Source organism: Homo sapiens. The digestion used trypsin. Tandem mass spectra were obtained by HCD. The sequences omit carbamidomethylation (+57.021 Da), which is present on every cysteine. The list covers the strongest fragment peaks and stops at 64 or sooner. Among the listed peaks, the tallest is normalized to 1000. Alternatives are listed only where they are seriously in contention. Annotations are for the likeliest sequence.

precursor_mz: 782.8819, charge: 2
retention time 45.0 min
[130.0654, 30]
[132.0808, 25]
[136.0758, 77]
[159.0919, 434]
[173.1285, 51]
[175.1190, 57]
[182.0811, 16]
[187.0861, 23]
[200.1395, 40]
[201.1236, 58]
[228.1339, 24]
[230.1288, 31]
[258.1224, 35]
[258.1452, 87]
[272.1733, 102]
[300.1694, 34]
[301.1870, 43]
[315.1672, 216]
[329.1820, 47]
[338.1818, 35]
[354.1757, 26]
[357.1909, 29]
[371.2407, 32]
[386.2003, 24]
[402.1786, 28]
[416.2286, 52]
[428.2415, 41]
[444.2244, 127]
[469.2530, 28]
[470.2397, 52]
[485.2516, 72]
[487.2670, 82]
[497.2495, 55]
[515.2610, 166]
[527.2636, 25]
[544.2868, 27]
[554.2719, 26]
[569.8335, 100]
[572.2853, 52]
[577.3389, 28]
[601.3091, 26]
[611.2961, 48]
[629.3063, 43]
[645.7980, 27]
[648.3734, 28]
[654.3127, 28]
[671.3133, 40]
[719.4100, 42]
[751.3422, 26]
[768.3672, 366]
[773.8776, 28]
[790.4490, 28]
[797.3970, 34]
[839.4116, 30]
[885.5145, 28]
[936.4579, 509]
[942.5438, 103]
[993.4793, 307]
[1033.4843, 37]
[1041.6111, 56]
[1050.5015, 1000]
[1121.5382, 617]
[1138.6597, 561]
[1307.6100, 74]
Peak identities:
| m/z | ion |
|---|---|
| 136.0758 | Y immonium |
| 159.0919 | W immonium |
| 175.1190 | y1 |
| 230.1288 | int. WA-CO |
| 258.1224 | int. WA |
| 258.1452 | b3 |
| 272.1733 | int. LW-CO |
| 300.1694 | int. LW |
| 338.1818 | y2 |
| 357.1909 | int. GLW |
| 416.2286 | a4 |
| 444.2244 | b4 |
| 485.2516 | y3 |
| 487.2670 | a5 |
| 515.2610 | b5 |
| 544.2868 | a6 |
| 554.2719 | b6-H2O |
| 572.2853 | b6 |
| 601.3091 | a7 |
| 611.2961 | b7-H2O |
| 629.3063 | b7 |
| 645.7980 | y12-NH3 2+ |
| 654.3127 | y12 2+ |
| 671.3133 | y5 |
| 751.3422 | y6-NH3 |
| 768.3672 | y6 |
| 773.8776 | prec-H2O 2+ |
| 797.3970 | b9 |
| 839.4116 | y7 |
| 936.4579 | y8 |
| 993.4793 | y9 |
| 1050.5015 | y10 |
| 1121.5382 | y11 |
| 1307.6100 | y12 |
Candidate sequences:
* SGLWAGGPAPGQ[Deamidated]FYR (confidence 0.99)
PTMs: deamidation on Q12
Molecular formula: C73H101N19O20
Calculated mass: 1563.7470 Da
Bonds covered: 11 of 14
From protein: Proteasome subunit beta type-4 (PSMB4, P28070)
Position in protein: 9-23
Measured neutral mass: 1563.749 Da